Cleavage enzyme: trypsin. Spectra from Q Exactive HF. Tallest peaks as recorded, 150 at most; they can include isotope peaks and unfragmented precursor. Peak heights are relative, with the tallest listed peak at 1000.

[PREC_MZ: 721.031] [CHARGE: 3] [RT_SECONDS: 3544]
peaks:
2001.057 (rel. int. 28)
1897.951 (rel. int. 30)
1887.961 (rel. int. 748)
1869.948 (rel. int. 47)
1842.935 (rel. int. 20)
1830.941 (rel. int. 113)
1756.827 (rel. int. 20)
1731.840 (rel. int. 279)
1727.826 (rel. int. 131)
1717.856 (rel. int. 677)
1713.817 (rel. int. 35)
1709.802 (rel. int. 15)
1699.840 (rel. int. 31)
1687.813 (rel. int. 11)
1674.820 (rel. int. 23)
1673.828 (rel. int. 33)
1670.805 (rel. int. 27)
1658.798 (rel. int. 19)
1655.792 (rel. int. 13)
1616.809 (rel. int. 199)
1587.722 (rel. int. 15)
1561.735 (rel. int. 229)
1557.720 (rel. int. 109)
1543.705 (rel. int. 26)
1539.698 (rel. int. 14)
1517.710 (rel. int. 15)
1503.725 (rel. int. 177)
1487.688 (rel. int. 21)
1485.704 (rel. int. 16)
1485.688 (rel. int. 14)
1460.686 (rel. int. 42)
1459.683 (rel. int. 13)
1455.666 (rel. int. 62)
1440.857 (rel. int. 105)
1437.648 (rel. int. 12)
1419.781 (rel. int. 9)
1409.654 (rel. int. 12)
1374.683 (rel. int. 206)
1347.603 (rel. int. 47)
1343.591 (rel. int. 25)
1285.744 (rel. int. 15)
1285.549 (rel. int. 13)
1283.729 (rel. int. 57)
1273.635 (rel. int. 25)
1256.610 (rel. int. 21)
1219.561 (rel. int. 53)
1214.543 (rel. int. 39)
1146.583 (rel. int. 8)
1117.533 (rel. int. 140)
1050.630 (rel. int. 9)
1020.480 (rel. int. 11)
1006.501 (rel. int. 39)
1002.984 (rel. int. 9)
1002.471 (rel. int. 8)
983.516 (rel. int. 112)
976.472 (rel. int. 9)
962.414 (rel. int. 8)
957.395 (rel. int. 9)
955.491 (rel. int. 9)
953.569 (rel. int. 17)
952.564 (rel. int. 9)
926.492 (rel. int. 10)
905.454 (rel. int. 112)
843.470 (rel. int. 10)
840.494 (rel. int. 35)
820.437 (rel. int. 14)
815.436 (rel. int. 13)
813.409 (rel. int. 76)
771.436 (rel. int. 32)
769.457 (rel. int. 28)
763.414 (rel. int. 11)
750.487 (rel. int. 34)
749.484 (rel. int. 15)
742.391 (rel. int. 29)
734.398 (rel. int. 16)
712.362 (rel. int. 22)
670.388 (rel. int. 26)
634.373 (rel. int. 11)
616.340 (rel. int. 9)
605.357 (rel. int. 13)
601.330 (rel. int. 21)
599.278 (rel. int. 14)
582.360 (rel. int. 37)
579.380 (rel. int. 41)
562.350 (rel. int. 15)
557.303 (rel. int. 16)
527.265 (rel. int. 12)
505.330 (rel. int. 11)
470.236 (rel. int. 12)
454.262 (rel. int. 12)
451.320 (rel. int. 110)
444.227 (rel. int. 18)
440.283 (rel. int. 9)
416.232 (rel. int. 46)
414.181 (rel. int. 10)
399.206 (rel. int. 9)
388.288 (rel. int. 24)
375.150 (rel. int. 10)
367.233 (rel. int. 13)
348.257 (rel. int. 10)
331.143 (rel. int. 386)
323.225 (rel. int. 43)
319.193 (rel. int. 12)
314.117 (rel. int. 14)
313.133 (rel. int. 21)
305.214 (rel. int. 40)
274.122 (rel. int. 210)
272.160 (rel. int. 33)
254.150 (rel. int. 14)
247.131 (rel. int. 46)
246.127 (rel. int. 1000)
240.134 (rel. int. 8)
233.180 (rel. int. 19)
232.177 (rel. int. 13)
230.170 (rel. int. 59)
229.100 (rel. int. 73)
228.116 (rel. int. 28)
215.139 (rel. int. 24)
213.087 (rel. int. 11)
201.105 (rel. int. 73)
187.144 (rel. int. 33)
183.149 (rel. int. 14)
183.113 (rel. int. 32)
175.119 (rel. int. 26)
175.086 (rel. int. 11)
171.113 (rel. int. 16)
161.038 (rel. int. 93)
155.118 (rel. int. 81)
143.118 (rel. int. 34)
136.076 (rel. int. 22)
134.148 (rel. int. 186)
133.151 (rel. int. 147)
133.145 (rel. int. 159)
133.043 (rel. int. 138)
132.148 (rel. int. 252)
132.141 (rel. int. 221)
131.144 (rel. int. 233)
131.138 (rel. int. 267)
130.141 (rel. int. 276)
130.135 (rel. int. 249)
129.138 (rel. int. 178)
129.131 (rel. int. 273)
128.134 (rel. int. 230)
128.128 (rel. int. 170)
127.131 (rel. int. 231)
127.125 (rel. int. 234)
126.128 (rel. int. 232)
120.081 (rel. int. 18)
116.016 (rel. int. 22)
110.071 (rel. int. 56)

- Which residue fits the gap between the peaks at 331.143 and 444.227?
  The observed gap, 113.084, agrees with the residue mass of leucine or isoleucine (L/I), 113.084.

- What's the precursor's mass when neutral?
  From (m/z − 1.00728) × 3 we get 2160.071 Da.

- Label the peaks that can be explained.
  y1 451.320
y2 582.360
y3 742.391
y4 905.454
y5 1020.480
y6 1117.533
y7 1273.635
y8 1374.683
y9 1503.725
y10 1616.809
y11 1717.856
y12 1830.941
y13 1887.961
y14 2001.057
b2 274.122
b3 331.143
b4 444.227
y5-H2O 1002.471
y9-H2O 1485.704
y11-H2O 1699.840
y13-H2O 1869.948
b3-H2O 313.133
b5-H2O 527.265
a2 246.127
a4 416.232
internal IG-CO 143.118
internal IG 171.113
internal IT-CO 187.144
internal PD 213.087
internal IT 215.139
internal GIT-H2O 254.150
internal GIT 272.160
internal TRPD 470.236
Imm-C(cam) 133.043
Imm-Y 136.076
whole tag 305.214
tag reporter 126.128
tag reporter 127.125
tag reporter 127.131
tag reporter 128.128
tag reporter 128.134
tag reporter 129.131
tag reporter 129.138
tag reporter 130.135
tag reporter 130.141
tag reporter 131.138
tag reporter 131.144
tag reporter 132.141
tag reporter 132.148
tag reporter 133.145
tag reporter 133.151
tag reporter 134.148
a2 isotope 247.131

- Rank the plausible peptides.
  C[Carbamidomethyl]IGITIETRPDYC[Carbamidomethyl]MK[TMTpro]
Certainty: high, 99%

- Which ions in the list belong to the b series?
  b2, b3 and b4.

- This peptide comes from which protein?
  Elongator complex protein 3 (Elp3, D4ACM1), residues 222 to 236; the same sequence is also encoded elsewhere (other genes: 1).

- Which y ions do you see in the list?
  y1, y2, y3, y4, y5, y6, y7, y8, y9, y10, y11, y12, y13 and y14.

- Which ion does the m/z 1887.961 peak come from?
  m/z: 1887.961 | Ion: y13 | Description: the last 13 residues (GITIETRPDYCMK), charge 1+